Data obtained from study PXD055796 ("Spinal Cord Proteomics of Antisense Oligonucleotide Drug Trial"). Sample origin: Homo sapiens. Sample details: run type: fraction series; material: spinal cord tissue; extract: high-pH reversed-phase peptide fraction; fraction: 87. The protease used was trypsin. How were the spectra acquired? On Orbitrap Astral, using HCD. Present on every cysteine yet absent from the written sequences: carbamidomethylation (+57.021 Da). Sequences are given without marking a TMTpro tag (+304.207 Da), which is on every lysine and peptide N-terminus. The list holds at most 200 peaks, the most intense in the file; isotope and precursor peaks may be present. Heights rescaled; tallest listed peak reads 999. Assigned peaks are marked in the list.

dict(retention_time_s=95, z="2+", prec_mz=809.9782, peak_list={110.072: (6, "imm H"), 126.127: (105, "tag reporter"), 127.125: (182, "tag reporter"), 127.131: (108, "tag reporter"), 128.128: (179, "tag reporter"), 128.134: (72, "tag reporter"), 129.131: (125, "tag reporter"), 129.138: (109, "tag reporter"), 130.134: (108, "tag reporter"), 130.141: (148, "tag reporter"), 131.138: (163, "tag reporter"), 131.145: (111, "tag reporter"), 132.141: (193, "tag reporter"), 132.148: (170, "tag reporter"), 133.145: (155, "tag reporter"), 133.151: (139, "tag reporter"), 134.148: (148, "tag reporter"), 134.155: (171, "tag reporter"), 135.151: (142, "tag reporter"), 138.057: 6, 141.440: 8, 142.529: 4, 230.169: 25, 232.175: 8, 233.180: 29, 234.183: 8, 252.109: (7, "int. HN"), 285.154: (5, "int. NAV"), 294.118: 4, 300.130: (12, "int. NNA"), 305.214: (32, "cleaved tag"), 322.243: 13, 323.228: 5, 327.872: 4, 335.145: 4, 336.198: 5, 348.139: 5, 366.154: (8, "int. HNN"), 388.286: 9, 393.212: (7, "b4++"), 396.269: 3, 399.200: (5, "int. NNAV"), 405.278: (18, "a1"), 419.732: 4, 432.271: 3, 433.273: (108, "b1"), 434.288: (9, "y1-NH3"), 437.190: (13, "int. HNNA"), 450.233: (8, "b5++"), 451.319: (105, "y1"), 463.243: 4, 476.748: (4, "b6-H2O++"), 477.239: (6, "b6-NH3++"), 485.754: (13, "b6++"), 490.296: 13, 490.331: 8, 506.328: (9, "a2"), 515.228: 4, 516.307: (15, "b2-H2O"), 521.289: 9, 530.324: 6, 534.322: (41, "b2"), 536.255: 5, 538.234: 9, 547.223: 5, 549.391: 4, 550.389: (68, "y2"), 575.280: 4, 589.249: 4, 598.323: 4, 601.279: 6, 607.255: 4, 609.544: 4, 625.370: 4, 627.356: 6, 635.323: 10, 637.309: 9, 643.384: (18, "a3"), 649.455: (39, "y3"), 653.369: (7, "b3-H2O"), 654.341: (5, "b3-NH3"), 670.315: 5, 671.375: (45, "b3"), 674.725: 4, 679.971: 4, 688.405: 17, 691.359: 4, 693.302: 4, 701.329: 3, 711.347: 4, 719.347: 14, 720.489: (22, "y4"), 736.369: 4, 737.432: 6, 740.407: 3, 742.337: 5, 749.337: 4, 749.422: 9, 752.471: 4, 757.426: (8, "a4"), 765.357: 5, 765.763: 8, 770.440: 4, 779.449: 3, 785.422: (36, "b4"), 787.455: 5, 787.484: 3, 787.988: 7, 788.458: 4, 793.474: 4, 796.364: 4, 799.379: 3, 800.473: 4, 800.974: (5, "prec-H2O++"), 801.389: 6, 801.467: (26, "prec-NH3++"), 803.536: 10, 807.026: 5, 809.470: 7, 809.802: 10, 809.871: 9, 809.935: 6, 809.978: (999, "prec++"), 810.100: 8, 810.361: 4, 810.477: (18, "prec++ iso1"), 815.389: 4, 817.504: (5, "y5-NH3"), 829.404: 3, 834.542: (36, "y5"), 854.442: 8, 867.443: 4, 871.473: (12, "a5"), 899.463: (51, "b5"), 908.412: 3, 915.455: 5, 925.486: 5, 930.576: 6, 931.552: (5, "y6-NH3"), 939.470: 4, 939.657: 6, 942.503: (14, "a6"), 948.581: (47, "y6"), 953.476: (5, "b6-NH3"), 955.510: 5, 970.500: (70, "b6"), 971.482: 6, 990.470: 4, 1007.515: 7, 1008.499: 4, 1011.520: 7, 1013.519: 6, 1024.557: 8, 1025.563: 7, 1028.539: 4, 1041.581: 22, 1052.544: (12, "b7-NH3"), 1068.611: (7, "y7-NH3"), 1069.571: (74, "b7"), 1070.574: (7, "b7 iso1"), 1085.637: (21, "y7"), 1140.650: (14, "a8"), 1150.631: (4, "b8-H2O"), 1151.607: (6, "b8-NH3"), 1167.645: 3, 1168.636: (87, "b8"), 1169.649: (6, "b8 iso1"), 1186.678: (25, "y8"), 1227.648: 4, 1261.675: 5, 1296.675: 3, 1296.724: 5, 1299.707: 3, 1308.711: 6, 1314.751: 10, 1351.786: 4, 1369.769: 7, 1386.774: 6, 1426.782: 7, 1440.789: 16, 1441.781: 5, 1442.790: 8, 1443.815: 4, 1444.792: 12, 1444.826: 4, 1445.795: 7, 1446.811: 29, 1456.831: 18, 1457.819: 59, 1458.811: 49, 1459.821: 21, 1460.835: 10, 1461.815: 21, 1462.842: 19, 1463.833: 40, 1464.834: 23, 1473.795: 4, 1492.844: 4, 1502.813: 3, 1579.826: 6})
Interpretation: QTHNNAVVK
Probability correct: 99%
Monoisotopic mass: 1617.9448 Da
Precursor error: -1.8 ppm
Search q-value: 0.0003
Protein match: Hexokinase-1 (HK1, P19367)
Protein's organism: Homo sapiens
Residues the ladder does not order: none